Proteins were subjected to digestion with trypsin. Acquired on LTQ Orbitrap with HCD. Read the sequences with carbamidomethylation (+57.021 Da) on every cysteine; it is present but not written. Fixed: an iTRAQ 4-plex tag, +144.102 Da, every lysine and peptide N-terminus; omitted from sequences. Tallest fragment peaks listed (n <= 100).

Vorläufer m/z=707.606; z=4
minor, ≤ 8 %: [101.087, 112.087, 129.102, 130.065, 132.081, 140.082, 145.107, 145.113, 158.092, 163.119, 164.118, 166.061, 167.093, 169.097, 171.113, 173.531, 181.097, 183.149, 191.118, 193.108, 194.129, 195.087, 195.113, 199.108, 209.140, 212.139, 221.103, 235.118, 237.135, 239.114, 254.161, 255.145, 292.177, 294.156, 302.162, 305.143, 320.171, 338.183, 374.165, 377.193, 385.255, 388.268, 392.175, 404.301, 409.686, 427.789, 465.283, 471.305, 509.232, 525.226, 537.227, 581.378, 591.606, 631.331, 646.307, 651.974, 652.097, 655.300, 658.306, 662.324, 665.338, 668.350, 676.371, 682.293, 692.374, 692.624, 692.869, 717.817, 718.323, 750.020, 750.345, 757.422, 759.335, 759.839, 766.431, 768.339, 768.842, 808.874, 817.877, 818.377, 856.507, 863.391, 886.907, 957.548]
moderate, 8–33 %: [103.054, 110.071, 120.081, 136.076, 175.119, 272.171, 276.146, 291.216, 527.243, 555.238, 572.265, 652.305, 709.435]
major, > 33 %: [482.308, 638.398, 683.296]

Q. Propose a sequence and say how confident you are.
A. CSYQPTMEGVHTVHVTFAGVPIPR
Confidence in the match: 99%
Could also be: none in contention

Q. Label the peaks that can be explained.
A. 175.119 y1, 272.171 y2, 385.255 y3, 482.308 y4, 581.378 y5, 638.398 y6, 709.435 y7, 856.507 y8, 957.548 y9, 305.143 b1, 392.175 b2, 555.238 b3, 683.296 b4, 717.817 b11++, 768.339 b12++, 817.877 b13++, 158.092 y1-NH3, 254.161 y2-H2O, 255.145 y2-NH3, 465.283 y4-NH3, 757.422 y14-NH3++, 374.165 b2-H2O, 537.227 b3-H2O, 863.391 b6-H2O, 759.335 b12-H2O++, 808.874 b13-H2O++, 527.243 a3, 655.300 a4, 171.113 PT-CO internal, 181.097 PT-H2O internal, 199.108 PT internal, 209.140 VH-CO internal, 221.103 HT-H2O internal, 237.135 VH internal, 239.114 HT internal, 294.156 GVH internal, 320.171 VHT-H2O internal, 338.183 VHT internal, 110.071 imm(H), 112.087 imm(R-NH3), 120.081 imm(F), 136.076 imm(Y), 718.323 b11++ 13C, 759.839 b12-H2O++ 13C, 768.842 b12++ 13C, 818.377 b13++ 13C

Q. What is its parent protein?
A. Filamin-A (FLNA, P21333), residues 444 to 467.

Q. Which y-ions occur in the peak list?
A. y1, y2, y3, y4, y5, y6, y7, y8 and y9.